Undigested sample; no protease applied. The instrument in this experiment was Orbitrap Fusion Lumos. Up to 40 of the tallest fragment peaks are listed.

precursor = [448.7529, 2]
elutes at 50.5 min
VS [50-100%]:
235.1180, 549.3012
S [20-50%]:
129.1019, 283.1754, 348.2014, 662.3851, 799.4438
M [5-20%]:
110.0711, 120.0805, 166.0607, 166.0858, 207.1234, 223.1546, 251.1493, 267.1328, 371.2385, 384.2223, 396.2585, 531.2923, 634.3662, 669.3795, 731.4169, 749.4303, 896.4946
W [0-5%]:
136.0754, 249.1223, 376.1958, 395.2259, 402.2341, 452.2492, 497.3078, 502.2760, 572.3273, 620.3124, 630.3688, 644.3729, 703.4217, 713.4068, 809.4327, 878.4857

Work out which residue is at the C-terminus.
Phenylalanine [F].

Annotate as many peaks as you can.
110.0711 = H immonium; 120.0805 = F immonium; 166.0858 = y1; 207.1234 = a2; 223.1546 = int(HL-CO); 235.1180 = b2; 249.1223 = y2-H2O; 251.1493 = int(HL); 267.1328 = y2; 283.1754 = int(PGK); 348.2014 = b3; 384.2223 = int(PGKT); 395.2259 = y3; 396.2585 = int(LPGK); 452.2492 = y4; 502.2760 = b5; 531.2923 = y5-H2O; 549.3012 = y5; 630.3688 = b6; 644.3729 = y6-H2O; 662.3851 = y6; 703.4217 = a7; 713.4068 = b7-H2O; 731.4169 = b7; 799.4438 = y7; 896.4946 = precursor

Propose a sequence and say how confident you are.
* PHLPGKTF (0.99)

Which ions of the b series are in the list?
b2, b3, b5, b6 and b7.

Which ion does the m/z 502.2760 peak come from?
Peak at m/z 502.2760, assigned b5: the first 5 residues (PHLPG), charge 1+.